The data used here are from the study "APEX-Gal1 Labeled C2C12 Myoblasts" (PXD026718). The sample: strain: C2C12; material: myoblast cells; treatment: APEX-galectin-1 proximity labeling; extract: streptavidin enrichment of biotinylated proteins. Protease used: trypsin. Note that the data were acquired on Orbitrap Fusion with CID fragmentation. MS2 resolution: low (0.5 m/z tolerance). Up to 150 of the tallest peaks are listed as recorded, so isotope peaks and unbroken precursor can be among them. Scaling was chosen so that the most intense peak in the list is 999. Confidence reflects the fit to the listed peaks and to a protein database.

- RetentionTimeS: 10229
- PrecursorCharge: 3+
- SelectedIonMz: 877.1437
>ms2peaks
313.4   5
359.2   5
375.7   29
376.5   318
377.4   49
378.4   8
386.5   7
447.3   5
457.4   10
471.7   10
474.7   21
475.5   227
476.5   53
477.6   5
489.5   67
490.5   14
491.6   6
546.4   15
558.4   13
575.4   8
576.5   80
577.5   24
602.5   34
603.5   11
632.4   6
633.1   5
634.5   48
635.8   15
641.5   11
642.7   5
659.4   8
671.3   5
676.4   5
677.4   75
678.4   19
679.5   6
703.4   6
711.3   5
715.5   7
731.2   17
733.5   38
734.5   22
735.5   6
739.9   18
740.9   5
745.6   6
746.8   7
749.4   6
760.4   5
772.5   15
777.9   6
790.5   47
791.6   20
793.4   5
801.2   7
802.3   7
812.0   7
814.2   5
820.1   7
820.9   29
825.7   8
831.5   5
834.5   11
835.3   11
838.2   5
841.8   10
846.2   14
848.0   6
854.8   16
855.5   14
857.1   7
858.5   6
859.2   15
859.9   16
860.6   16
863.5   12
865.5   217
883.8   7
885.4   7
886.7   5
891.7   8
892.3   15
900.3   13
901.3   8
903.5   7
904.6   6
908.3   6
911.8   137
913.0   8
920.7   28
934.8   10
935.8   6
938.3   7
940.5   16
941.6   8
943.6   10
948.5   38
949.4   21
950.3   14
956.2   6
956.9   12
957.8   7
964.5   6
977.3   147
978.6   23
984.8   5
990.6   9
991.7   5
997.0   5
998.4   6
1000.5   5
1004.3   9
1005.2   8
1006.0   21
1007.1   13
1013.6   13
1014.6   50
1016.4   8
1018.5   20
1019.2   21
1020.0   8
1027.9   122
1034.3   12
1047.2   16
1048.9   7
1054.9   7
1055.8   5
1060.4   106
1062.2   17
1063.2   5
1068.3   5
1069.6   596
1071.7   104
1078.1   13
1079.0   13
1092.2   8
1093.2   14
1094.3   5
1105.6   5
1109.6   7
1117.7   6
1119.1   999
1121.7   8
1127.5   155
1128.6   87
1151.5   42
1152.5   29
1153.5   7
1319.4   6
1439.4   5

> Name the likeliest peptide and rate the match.
(tmt)-QLYPESGFPEDFSILTTVK(tmt), 99%

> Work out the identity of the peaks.
y1 = 376.5; y2 = 475.5; y3 = 576.5; y4 = 677.4; y5 = 790.5; b3 = 634.5; b14++ = 920.7; b15++ = 977.3; b16++ = 1027.9; b14-H2O++ = 911.8; b18++ or y18-H2O++ = 1127.5; y1 isotope = 377.4; y2 isotope = 476.5; y3 isotope = 577.5; y4 isotope = 678.4; y5 isotope = 791.6

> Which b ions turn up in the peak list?
b3, b14, b15 and b16.